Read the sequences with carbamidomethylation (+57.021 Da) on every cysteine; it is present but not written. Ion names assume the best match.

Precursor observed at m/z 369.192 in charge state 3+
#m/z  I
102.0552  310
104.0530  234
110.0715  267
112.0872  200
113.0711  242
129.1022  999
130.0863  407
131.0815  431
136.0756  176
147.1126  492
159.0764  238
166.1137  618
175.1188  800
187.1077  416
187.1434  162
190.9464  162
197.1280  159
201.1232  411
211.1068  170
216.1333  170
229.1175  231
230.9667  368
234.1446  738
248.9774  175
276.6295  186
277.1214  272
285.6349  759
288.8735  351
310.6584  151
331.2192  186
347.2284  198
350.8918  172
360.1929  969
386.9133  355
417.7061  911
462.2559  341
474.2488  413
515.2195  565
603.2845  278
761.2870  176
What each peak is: 175.1188 is y1, 331.2192 is y2, 166.1137 is y2++, 310.6584 is y5++, 360.1929 is y6++, 417.7061 is y7++, 474.2488 is y8++, 159.0764 is b2, 603.2845 is y5-NH3, 131.0815 is a2, 112.0872 is Imm-R-NH3
Peptide: GTIDVSSDRR (prob. 0.99)
Modified residues: none
Cleavages seen: 6 of 9
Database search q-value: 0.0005
Organism: Homo sapiens
Residues whose order the peaks leave open: G1-T2, S6-D8

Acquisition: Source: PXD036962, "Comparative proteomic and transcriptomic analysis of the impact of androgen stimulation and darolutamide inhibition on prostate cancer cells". The origin of the sample is Homo sapiens. The sample: strain: VCaP; material: prostate cancer cell line. Digestion: trypsin. Spectra from Q Exactive Plus, fragmentation method HCD.